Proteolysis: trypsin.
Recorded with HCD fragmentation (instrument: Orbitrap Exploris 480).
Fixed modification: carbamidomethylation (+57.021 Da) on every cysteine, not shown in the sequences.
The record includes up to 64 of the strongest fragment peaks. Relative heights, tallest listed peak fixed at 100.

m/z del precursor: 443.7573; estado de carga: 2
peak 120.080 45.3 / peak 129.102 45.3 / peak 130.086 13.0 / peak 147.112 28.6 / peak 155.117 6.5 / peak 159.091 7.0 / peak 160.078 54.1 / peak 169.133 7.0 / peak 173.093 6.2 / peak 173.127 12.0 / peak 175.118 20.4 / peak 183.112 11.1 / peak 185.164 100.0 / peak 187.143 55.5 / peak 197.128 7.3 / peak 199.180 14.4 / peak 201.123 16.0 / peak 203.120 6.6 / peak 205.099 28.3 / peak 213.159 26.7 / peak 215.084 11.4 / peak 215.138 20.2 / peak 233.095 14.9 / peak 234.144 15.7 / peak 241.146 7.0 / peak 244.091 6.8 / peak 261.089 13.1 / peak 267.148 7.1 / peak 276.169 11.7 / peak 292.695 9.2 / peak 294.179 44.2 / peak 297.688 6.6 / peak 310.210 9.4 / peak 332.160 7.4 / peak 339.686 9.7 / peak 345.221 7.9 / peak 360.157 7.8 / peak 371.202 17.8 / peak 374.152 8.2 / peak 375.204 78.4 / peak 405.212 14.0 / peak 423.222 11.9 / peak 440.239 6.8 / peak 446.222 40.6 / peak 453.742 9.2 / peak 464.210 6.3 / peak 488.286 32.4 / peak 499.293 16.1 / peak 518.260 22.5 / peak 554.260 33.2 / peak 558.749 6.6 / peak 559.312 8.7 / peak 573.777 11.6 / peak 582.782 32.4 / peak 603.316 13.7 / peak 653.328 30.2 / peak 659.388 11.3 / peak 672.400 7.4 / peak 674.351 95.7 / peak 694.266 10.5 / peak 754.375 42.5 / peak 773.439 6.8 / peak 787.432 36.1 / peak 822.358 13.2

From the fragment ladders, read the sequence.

The precursor's neutral mass is 885.500 Da, given m/z 443.7573 and charge 2+.

The y ladder begins at 19.018 (water plus a proton) and is read from the C-terminus:
y1 147.112: +128.094 = K
y3 375.204: +228.092 = perhaps D + L/I, or E + V, or M + P, or N + N (order unknown)
y4 488.286: +113.082 = L/I
y5 603.316: +115.030 = D
y6 674.351: +71.035 = A
y7 787.432: +113.081 = L/I
Last y -> MH+ (whole peptide): 99.08 = V

Sequence with mass gaps: VLADL{228.092}K. Mass does not tell L from I, so L stands for either.

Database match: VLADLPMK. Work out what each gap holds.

PM accounts for the 228.092 gap (calc. 228.093).
Whole peptide: calculated 885.499 Da, measured 885.500.

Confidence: 99%
Peak identities: 147.112 [y1 +K] | 375.204 [y3 +PM] | 488.286 [y4 +L] | 603.316 [y5 +D] | 674.351 [y6 +A] | 787.432 [y7 +L] | 213.159 [b2 +VL] | 129.102 [y1-H2O] | 130.086 [y1-NH3] | 185.164 [a2]